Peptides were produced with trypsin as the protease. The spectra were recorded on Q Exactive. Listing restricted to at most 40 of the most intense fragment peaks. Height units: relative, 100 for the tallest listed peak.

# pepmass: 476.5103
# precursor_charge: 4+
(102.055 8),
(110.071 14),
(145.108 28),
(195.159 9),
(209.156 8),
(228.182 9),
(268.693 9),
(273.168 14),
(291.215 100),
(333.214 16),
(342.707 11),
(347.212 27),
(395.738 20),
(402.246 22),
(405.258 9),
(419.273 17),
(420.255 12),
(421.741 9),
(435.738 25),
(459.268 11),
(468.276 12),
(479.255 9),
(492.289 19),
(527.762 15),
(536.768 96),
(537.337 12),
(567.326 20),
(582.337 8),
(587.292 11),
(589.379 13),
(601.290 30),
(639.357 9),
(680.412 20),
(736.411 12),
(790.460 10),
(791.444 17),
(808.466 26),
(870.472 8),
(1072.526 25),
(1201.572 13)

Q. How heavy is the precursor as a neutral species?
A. M = (m/z − 1.00728) × 4 = 1902.012 Da.

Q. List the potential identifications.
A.
1. (itraq4)-RHVFGESDELIGQK(itraq4) | 99%

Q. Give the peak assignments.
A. y1 at 291.22, y2 at 419.27, y4 at 589.38, b3 at 537.34, b4 2+ at 342.71, b6 at 870.47, b6 2+ at 435.74, b7 2+ at 479.26, b8 at 1072.53, b8 2+ at 536.77, b9 at 1201.57, b9 2+ at 601.29, y2-NH3 at 402.25, y3-NH3 at 459.27, b2-H2O at 420.26, b8-H2O 2+ at 527.76, imm. E at 102.06, imm. H at 110.07, whole tag at 145.11

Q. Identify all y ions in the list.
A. y1, y2 and y4.

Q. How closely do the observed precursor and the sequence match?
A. m/z (calc) = 476.5124; error = -4.3 ppm.

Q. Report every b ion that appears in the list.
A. b3, b4, b6, b7, b8 and b9.